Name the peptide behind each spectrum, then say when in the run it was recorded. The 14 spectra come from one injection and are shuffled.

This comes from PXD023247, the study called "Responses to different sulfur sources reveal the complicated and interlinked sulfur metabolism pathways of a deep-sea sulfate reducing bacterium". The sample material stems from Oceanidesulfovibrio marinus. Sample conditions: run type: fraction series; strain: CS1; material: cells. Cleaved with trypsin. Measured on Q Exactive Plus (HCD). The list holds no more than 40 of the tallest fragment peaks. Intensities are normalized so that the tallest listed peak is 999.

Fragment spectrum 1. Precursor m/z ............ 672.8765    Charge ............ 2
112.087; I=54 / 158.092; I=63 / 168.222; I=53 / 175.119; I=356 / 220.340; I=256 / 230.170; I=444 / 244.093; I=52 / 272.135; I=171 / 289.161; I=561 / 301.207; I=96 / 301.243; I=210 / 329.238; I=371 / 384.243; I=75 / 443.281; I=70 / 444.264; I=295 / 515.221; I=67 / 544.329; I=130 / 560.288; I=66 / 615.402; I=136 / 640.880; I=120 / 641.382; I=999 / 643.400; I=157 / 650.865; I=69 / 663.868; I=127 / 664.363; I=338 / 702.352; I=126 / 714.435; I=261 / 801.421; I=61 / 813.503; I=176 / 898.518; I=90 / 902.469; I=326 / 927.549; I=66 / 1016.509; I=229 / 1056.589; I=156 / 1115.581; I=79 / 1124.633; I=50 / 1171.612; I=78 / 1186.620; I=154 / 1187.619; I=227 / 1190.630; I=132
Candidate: (tmt)-VNTVAVNENR
Reliability: 0.99
Assignments:
* 175.119 = y_1
* 289.161 = y_2
* 702.352 = y_6
* 801.421 = y_7
* 902.469 = y_8
* 1016.509 = y_9
* 329.238 = b_1
* 443.281 = b_2
* 544.329 = b_3
* 643.400 = b_4
* 714.435 = b_5
* 813.503 = b_6
* 927.549 = b_7
* 1056.589 = b_8
* 158.092 = y_1-NH3
* 272.135 = y_2-NH3
* 515.221 = y_4-NH3
* 301.243 = a_1
* 615.402 = a_4
* 663.868 = precursor-H2O++
* 664.363 = precursor-NH3++
* 244.093 = internal NE
* 112.087 = Imm-R-NH3
* 230.170 = intact tag
Elution time: 17.9 minutes

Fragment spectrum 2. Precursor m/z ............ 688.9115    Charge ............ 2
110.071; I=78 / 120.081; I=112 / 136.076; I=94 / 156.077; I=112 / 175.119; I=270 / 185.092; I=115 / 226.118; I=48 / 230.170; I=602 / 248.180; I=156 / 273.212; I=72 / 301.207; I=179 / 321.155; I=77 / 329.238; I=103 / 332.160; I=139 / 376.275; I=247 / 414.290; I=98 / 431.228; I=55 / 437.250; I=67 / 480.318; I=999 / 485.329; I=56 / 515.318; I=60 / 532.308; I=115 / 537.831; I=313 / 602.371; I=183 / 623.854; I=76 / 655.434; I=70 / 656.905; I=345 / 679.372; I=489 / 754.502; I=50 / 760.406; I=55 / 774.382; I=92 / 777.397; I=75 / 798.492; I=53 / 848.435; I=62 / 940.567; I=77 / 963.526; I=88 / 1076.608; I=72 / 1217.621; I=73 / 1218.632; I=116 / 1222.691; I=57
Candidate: (tmt)-AIAGLVGEVYR
Reliability: 0.99
Assignments:
* 175.119 = y_1
* 437.250 = y_3
* 963.526 = y_9
* 1076.608 = y_10
* 301.207 = b_1
* 414.290 = b_2
* 485.329 = b_3
* 655.434 = b_5
* 754.502 = b_6
* 940.567 = b_8
* 321.155 = y_2-NH3
* 273.212 = a_1
* 136.076 = Imm-Y
* 230.170 = intact tag
Elution time: 43.7 minutes

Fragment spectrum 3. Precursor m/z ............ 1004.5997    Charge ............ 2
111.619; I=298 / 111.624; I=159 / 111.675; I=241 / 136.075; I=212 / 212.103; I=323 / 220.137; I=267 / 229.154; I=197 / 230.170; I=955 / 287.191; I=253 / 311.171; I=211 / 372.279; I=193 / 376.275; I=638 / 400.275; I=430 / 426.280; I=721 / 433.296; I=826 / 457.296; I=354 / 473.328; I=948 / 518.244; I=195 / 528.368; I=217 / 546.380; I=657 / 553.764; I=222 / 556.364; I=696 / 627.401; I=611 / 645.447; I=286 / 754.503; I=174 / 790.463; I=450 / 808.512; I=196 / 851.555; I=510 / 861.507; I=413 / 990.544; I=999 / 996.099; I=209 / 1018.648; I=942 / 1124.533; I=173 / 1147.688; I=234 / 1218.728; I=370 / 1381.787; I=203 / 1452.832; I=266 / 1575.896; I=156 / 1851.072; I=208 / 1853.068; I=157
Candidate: (tmt)-GIGVAYAEPLYVLGK(tmt)
Reliability: 0.99
Assignments:
* 376.275 = y_1
* 433.296 = y_2
* 546.380 = y_3
* 645.447 = y_4
* 808.512 = y_5
* 1018.648 = y_7
* 1147.688 = y_8
* 1218.728 = y_9
* 1381.787 = y_10
* 1452.832 = y_11
* 287.191 = b_1
* 400.275 = b_2
* 457.296 = b_3
* 556.364 = b_4
* 627.401 = b_5
* 790.463 = b_6
* 861.507 = b_7
* 990.544 = b_8
* 1575.896 = b_13
* 528.368 = y_3-H2O
* 372.279 = a_2
* 136.075 = Imm-Y
* 230.170 = intact tag
Elution time: 55.0 minutes

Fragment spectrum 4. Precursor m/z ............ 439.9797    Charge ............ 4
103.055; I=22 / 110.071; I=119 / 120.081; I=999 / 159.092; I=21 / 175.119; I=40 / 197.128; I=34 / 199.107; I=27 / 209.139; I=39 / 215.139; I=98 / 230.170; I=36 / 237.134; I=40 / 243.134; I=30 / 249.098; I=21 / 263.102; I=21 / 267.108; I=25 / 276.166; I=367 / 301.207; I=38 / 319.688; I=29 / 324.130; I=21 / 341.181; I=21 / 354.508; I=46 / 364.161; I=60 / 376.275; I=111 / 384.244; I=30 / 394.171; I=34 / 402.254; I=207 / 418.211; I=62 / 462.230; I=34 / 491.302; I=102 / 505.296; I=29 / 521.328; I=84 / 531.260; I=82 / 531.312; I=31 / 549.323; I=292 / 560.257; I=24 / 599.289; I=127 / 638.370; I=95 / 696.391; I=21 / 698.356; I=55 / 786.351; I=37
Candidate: (tmt)-ATFFPEHVHADTR
Reliability: 0.99
Assignments:
* 175.119 = y_1
* 276.166 = y_2
* 462.230 = y_4
* 599.289 = y_5
* 698.356 = y_6
* 418.211 = y_7++
* 531.260 = y_9++
* 354.508 = y_9+++
* 301.207 = b_1
* 402.254 = b_2
* 549.323 = b_3
* 696.391 = b_4
* 384.244 = b_2-H2O
* 531.312 = b_3-H2O
* 521.328 = a_3
* 209.139 = internal HV-CO
* 237.134 = internal HV
* 249.098 = internal EH-H2O
* 267.108 = internal EH
* 324.130 = internal HAD
* 364.161 = internal PEH
* 110.071 = Imm-H
* 120.081 = Imm-F
* 230.170 = intact tag
Elution time: 24.4 minutes

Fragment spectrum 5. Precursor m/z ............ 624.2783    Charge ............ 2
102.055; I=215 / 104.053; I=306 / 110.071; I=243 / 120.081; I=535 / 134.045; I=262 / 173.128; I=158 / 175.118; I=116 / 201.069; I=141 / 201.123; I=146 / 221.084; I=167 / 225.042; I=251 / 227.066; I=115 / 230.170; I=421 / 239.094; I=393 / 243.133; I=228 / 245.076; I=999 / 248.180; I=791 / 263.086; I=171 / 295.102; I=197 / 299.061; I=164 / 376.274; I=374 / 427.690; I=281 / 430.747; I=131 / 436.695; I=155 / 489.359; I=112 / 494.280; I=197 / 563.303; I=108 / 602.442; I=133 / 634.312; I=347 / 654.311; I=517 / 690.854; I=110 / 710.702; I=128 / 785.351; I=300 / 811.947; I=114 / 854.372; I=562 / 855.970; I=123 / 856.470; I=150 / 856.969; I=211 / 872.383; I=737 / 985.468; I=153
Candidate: (tmt)-YTC(cam)MSLED
Reliability: 0.99
Assignments:
* 134.045 = y_1
* 263.086 = y_2
* 494.280 = b_2
* 654.311 = b_3
* 785.351 = b_4
* 872.383 = b_5
* 985.468 = b_6
* 245.076 = y_2-H2O
* 854.372 = b_5-H2O
* 102.055 = Imm-E
* 104.053 = Imm-M
* 230.170 = intact tag
Elution time: 31.8 minutes

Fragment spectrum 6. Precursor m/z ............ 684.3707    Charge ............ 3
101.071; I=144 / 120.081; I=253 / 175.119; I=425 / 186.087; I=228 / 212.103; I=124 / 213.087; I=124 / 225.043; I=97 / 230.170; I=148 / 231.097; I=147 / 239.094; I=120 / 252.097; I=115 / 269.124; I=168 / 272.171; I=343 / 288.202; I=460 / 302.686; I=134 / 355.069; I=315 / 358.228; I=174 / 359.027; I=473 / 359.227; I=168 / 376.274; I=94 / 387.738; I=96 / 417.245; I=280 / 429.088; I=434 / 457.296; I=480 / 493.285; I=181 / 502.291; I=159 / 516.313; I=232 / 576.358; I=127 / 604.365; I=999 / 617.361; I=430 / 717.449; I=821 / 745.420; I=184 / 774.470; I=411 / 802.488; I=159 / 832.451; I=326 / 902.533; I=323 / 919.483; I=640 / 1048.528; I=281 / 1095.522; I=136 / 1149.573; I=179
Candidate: (tmt)-QVFLGQTESSQTVEIR
Reliability: 0.99
Assignments:
* 175.119 = y_1
* 288.202 = y_2
* 417.245 = y_3
* 516.313 = y_4
* 617.361 = y_5
* 745.420 = y_6
* 832.451 = y_7
* 919.483 = y_8
* 1048.528 = y_9
* 1149.573 = y_10
* 358.228 = b_1
* 457.296 = b_2
* 604.365 = b_3
* 717.449 = b_4
* 774.470 = b_5
* 902.533 = b_6
* 186.087 = internal GQ
* 213.087 = internal TE-H2O
* 231.097 = internal TE
* 101.071 = Imm-Q
* 120.081 = Imm-F
* 230.170 = intact tag
Elution time: 35.7 minutes

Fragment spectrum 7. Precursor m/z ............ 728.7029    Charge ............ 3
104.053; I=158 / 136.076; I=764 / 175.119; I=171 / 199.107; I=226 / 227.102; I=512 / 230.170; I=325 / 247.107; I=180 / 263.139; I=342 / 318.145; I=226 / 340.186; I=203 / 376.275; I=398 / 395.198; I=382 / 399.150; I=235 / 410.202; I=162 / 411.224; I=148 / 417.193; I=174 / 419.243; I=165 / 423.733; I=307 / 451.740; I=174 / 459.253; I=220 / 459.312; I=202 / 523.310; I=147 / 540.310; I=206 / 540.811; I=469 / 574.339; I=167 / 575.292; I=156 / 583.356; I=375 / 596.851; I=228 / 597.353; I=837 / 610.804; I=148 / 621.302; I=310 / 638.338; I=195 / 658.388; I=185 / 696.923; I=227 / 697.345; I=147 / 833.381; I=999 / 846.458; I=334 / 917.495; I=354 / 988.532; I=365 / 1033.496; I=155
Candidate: (tmt)-VLESMGAAYTVPDSDMLR
Reliability: 0.99
Assignments:
* 175.119 = y_1
* 419.243 = y_3
* 621.302 = y_5
* 833.381 = y_7
* 417.193 = y_7++
* 1033.496 = y_9
* 846.458 = b_6
* 917.495 = b_7
* 988.532 = b_8
* 104.053 = Imm-M
* 136.076 = Imm-Y
* 230.170 = intact tag
Elution time: 48.2 minutes

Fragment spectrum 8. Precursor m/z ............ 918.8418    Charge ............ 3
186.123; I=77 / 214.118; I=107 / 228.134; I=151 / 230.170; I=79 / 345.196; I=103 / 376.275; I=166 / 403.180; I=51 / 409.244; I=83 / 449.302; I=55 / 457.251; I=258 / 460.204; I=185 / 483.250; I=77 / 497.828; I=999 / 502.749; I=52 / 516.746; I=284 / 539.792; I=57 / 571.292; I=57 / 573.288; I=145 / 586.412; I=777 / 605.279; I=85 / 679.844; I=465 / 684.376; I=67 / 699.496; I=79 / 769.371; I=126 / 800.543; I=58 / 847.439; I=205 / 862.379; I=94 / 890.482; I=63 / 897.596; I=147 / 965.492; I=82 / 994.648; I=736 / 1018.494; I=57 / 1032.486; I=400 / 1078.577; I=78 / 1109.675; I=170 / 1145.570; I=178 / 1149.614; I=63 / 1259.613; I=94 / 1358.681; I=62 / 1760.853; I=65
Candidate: (tmt)-EMDEQGIINVSTVDPPTLPIK(tmt)
Reliability: 0.99
Assignments:
* 376.275 = y_1
* 586.412 = y_3
* 699.496 = y_4
* 800.543 = y_5
* 897.596 = y_6
* 449.302 = y_6++
* 994.648 = y_7
* 497.828 = y_7++
* 1109.675 = y_8
* 605.279 = b_3
* 862.379 = b_5
* 1032.486 = b_7
* 1145.570 = b_8
* 1259.613 = b_9
* 1358.681 = b_10
* 1760.853 = b_14
* 186.123 = internal NV-CO
* 214.118 = internal NV
* 228.134 = internal IN
* 403.180 = internal STVD
* 409.244 = internal PPTL
* 230.170 = intact tag
Elution time: 52.8 minutes

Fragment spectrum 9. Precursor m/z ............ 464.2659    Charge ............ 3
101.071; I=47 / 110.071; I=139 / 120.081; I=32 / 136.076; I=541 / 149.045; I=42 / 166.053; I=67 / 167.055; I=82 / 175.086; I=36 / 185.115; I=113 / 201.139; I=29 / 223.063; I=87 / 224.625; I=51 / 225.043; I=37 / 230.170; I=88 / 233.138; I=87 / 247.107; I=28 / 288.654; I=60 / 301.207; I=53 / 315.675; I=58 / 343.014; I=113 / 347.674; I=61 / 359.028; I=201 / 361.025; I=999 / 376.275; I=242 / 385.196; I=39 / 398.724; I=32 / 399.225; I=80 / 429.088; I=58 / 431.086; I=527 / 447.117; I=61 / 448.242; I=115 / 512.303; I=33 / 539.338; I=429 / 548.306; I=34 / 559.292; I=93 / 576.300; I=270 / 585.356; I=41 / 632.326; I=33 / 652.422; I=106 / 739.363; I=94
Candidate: (tmt)-AM(ox)QYLYK(tmt)
Reliability: 0.99
Assignments:
* 376.275 = y_1
* 539.338 = y_2
* 652.422 = y_3
* 301.207 = b_1
* 448.242 = b_2
* 576.300 = b_3
* 739.363 = b_4
* 512.303 = b_3-CH4SO
* 548.306 = a_3
* 101.071 = Imm-Q
* 136.076 = Imm-Y
* 230.170 = intact tag
Elution time: 28.2 minutes

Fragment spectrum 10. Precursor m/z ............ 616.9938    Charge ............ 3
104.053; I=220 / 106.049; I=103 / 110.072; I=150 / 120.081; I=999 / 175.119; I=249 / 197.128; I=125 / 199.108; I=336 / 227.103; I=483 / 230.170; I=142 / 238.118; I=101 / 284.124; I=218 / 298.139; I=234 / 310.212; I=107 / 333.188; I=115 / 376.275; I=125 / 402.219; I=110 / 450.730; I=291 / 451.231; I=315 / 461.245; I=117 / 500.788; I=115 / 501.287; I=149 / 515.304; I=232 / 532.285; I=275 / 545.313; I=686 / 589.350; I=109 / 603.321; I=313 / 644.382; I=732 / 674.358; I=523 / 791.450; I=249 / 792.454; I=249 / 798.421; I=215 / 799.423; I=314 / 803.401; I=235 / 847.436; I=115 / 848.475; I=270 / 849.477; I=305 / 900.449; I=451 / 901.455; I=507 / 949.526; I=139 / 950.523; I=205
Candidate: (tmt)-SLDVFGTPEAAAQTGR
Reliability: 0.99
Assignments:
* 175.119 = y_1
* 333.188 = y_3
* 461.245 = y_4
* 532.285 = y_5
* 603.321 = y_6
* 674.358 = y_7
* 803.401 = y_8
* 900.449 = y_9
* 450.730 = y_9++
* 545.313 = b_3
* 644.382 = b_4
* 791.450 = b_5
* 848.475 = b_6
* 949.526 = b_7
* 199.108 = internal TP
* 227.103 = internal PE
* 298.139 = internal PEA
* 120.081 = Imm-F
* 230.170 = intact tag
* 451.231 = y_9++ isotope
* 792.454 = b_5 isotope
* 901.455 = y_9 isotope
Elution time: 38.0 minutes

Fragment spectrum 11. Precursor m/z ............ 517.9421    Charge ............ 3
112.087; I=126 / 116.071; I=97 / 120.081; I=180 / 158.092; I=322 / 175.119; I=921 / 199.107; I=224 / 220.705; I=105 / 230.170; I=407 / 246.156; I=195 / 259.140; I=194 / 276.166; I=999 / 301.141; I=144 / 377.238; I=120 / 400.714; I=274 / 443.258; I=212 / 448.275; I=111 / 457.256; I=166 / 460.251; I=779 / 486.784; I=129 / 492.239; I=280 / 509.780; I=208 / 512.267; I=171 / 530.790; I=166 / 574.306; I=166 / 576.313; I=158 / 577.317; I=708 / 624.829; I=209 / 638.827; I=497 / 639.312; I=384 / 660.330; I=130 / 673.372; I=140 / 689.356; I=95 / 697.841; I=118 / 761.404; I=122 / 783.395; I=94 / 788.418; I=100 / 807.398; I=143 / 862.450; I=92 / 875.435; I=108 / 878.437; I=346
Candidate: (tmt)-REGNNLFSETR
Reliability: 0.99
Assignments:
* 175.119 = y_1
* 276.166 = y_2
* 492.239 = y_4
* 639.312 = y_5
* 400.714 = b_5++
* 457.256 = b_6++
* 530.790 = b_7++
* 574.306 = b_8++
* 638.827 = b_9++
* 689.356 = b_10++
* 158.092 = y_1-NH3
* 259.140 = y_2-NH3
* 783.395 = b_5-NH3
* 512.267 = precursor-NH3+++
* 112.087 = Imm-R-NH3
* 120.081 = Imm-F
* 230.170 = intact tag
Elution time: 17.6 minutes

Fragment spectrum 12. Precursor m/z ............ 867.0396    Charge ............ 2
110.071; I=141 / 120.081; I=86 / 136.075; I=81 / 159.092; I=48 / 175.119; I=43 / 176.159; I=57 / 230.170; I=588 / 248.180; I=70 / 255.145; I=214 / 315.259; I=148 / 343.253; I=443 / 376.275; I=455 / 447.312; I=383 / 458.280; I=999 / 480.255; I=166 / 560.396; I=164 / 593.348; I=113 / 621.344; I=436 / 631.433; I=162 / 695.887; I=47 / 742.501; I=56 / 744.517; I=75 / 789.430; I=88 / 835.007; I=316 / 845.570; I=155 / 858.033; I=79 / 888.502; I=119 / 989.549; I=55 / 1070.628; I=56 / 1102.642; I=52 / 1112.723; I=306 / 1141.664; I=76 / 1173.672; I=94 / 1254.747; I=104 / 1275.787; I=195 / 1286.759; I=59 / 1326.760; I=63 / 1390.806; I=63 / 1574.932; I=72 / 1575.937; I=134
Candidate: (tmt)-LDYPAVTLAIAK(tmt)
Reliability: 0.99
Assignments:
* 376.275 = y_1
* 447.312 = y_2
* 560.396 = y_3
* 631.433 = y_4
* 744.517 = y_5
* 845.570 = y_6
* 1112.723 = y_9
* 1275.787 = y_10
* 1390.806 = y_11
* 343.253 = b_1
* 458.280 = b_2
* 621.344 = b_3
* 789.430 = b_5
* 888.502 = b_6
* 989.549 = b_7
* 1102.642 = b_8
* 1173.672 = b_9
* 1286.759 = b_10
* 315.259 = a_1
* 593.348 = a_3
* 858.033 = precursor-H2O++
* 136.075 = Imm-Y
* 230.170 = intact tag
Elution time: 52.4 minutes

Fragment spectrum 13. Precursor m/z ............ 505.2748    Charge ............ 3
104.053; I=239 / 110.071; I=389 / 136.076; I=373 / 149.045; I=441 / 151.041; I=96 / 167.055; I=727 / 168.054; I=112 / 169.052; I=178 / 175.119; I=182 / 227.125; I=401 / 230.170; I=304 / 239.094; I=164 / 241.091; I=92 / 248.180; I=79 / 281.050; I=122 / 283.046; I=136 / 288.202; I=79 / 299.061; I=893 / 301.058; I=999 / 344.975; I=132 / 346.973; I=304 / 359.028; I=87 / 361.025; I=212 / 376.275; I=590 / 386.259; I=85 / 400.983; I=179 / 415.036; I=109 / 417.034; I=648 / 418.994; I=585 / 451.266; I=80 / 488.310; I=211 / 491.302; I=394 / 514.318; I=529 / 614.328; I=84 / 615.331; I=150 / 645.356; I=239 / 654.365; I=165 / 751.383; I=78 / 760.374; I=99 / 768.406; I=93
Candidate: (tmt)-VGQMTNYDK(tmt)
Reliability: 0.99
Assignments:
* 376.275 = y_1
* 491.302 = y_2
* 654.365 = y_3
* 768.406 = y_4
* 386.259 = b_2
* 514.318 = b_3
* 645.356 = b_4
* 751.383 = y_4-NH3
* 104.053 = Imm-M
* 136.076 = Imm-Y
* 230.170 = intact tag
Elution time: 25.1 minutes

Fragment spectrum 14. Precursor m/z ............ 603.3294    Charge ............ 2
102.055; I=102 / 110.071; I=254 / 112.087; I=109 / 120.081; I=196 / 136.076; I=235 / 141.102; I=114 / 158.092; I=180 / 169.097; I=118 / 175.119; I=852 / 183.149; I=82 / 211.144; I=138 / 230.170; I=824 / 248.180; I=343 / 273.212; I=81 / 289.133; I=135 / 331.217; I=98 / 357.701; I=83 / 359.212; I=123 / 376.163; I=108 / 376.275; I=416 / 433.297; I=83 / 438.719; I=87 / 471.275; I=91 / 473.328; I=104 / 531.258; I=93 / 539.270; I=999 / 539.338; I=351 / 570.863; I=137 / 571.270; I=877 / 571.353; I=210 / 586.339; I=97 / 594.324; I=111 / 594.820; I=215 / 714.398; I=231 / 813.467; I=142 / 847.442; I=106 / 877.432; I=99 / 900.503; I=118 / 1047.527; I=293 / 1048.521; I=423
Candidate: (tmt)-ENLQVSMR
Reliability: 0.99
Assignments:
* 175.119 = y_1
* 847.442 = y_7
* 359.212 = b_1
* 586.339 = b_3
* 714.398 = b_4
* 813.467 = b_5
* 900.503 = b_6
* 158.092 = y_1-NH3
* 289.133 = y_2-NH3
* 376.163 = y_3-NH3
* 331.217 = a_1
* 594.324 = precursor-H2O++
* 594.820 = precursor-NH3++
* 102.055 = Imm-E
* 112.087 = Imm-R-NH3
* 230.170 = intact tag
Elution time: 22.6 minutes